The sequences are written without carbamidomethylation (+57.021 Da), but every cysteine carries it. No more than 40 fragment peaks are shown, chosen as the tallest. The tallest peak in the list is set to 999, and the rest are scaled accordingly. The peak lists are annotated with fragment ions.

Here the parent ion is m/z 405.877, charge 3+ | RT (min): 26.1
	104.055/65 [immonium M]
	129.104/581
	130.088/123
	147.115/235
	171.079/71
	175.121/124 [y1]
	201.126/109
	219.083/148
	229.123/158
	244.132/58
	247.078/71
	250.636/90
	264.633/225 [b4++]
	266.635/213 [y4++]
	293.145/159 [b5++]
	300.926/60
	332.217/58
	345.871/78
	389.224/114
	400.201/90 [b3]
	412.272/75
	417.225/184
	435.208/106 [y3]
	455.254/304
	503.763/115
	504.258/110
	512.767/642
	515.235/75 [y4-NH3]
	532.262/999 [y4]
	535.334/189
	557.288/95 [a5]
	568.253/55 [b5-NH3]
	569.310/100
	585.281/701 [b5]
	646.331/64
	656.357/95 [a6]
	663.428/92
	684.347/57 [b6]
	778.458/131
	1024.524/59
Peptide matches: {"RENQGVPMER": "90%"}
Modifications: none | Molecular formula: C48H82N18O17S | Calculated monoisotopic mass: 1214.5826 Da | Matched intensity: 43% | Bonds covered: 6 of 9 | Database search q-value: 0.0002 | Taxon: Carnobacterium maltaromaticum | Neutral mass: 1214.609 Da

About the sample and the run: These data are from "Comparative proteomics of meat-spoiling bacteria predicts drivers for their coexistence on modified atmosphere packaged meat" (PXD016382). Conditions of this sample: material: bacterial cells; medium: meat simulation medium; time: exponential growth phase. Digest: trypsin. How were the spectra acquired? On Q Exactive HF-X, using HCD.